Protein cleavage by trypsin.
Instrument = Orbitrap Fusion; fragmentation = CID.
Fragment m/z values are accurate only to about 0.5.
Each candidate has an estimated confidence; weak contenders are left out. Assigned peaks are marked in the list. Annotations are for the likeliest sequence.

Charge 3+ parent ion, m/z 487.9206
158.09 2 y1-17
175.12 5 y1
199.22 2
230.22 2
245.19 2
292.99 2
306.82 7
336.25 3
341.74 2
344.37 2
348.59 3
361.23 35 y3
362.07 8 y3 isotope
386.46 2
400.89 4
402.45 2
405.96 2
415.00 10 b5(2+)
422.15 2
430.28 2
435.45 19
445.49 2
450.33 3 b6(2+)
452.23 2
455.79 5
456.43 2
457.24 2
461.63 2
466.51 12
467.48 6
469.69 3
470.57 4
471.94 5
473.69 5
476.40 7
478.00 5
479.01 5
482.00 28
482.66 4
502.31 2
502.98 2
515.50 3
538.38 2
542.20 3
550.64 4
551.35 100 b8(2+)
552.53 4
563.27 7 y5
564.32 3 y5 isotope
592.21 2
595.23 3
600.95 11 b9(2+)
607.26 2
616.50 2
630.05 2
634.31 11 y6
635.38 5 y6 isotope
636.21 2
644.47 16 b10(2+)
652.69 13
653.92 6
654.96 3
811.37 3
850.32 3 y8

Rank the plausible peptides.
(+229.16)-RPESEASDVSR
ID confidence: confident